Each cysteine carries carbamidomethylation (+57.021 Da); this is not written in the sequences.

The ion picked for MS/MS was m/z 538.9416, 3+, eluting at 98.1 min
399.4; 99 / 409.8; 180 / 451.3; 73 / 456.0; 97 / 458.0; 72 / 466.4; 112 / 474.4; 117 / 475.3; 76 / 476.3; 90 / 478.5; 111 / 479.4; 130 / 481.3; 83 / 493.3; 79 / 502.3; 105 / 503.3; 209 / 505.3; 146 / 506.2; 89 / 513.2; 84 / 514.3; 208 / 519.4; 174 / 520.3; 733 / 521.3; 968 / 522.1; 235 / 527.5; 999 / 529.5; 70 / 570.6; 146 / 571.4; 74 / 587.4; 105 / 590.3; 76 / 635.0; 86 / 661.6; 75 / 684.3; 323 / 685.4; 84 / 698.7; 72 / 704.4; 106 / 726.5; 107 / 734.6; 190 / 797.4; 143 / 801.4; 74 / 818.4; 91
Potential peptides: {"[+27.9949]-LEHLYLNNNSIEK": 0.80}
Labelled peaks: 399.4 -> b6++, 409.8 -> y7++, 466.4 -> y8++, 476.3 -> y4, 493.3 -> a4, 503.3 -> b4-H2O, 513.2 -> b8++, 521.3 -> b4, 522.1 -> b4 isotope, 570.6 -> b9++, 590.3 -> y5, 684.3 -> b5, 685.4 -> b5 isotope, 704.4 -> y6, 797.4 -> b6, 801.4 -> y7-NH3, 818.4 -> y7

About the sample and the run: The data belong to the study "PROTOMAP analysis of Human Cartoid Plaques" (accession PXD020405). Sample: Homo sapiens. The sample: material: carotid atherosclerotic plaque tissue; clinical group: carotid atherosclerosis; method: SDS-PAGE in-gel tryptic digest, label-free LC-MS/MS; fraction: gel band 9. The sample was digested using trypsin. Fragmentation method: CID. The fragment scans are low resolution (about ±0.5 m/z).